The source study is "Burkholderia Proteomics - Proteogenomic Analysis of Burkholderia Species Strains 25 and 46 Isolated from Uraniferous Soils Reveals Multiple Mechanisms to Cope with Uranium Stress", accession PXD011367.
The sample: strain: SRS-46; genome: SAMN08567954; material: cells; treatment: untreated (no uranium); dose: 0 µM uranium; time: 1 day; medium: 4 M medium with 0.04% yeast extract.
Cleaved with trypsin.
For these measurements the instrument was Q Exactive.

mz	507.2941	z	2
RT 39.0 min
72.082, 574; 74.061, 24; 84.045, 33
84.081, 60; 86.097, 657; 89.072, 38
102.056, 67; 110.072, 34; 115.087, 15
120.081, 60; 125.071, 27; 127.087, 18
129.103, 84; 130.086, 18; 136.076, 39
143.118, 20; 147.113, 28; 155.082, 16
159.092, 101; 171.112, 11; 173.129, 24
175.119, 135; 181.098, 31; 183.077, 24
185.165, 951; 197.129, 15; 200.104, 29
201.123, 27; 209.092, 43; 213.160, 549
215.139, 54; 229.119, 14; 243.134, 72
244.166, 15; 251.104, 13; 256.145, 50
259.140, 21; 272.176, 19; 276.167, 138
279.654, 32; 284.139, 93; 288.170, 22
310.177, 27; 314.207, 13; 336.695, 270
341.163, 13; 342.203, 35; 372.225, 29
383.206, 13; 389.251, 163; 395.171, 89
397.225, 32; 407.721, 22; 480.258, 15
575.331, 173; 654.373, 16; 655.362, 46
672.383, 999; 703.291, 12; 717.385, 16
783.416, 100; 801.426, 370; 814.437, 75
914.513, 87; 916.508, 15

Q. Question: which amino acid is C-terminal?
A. Arginine (R)

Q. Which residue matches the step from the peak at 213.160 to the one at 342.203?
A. They sit 129.043 apart, and that matches glutamate (E) (residue mass 129.043).

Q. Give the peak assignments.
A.
72.08 imm V
74.06 imm T
84.05 imm E-H2O
86.10 imm L/I
102.06 imm E
159.09 imm W
175.12 y1
185.17 a2
197.13 internal LT-H2O
213.16 b2
215.14 internal LT
243.13 internal LE
256.15 internal PW-CO
259.14 y2-NH3
276.17 y2
279.65 y4-NH3^2
284.14 internal PW
288.17 y4^2
314.21 a3
336.70 y5^2
342.20 b3
372.23 y3-NH3
389.25 y3
397.23 internal PWL
575.33 y4
654.37 y5-H2O
655.36 y5-NH3
672.38 y5
783.42 y6-H2O
801.43 y6
914.51 y7

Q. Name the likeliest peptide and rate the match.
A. VLEPWLTR
Assignment confidence: 99%

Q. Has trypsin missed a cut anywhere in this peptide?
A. It has none.